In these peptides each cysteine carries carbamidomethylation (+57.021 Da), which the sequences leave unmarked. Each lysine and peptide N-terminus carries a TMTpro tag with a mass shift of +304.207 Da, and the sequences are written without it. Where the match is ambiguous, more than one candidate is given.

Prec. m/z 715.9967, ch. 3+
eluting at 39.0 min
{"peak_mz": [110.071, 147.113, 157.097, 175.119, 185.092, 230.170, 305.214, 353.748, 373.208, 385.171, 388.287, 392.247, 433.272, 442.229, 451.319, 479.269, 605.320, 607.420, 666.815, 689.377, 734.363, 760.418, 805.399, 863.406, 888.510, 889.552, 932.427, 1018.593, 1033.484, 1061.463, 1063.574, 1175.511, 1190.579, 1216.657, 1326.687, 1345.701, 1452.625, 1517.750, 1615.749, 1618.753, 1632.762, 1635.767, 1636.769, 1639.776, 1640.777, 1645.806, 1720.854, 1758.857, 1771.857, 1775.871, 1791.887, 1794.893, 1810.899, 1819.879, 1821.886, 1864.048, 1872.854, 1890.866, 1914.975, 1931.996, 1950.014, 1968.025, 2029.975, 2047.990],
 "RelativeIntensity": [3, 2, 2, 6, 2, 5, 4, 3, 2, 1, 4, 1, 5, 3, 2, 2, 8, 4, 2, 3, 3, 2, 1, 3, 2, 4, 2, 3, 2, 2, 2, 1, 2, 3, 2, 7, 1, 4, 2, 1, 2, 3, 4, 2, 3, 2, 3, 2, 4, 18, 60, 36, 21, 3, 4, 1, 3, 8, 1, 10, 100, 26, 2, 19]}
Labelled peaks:
y1 175.12
whole tag 305.21
y3²⁺ 353.75
b1 433.27
b3 605.32
y2 607.42
b4 734.36
b5 863.41
y5-H3PO4 889.55
b6-H3PO4 932.43
y6-H3PO4 1018.59
b7-H3PO4 1061.46
b8-H3PO4 1175.51
Candidate: QGDEES(ph)ENS(ph)VKR, probable
PTMs: phosphorylation on S6 and phosphorylation on S9 | Calculated monoisotopic mass: 2144.9638 Da | Mass error: +2.1 ppm | Share of listed intensity explained: 11% | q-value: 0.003 | Residues whose order the peaks leave open: G2-D3, S6-S9

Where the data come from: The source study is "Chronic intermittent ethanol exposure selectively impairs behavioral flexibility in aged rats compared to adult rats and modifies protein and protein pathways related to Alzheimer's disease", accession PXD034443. The sample is from Rattus norvegicus. Recorded for this sample: material: hippocampus; time: young adult (8 weeks old at start); extract: phosphopeptide enrichment; tmt mix: ethanol gavage and water gavage rats; fraction: 3. Protein cleavage by trypsin. The instrument in this experiment was Q Exactive HF.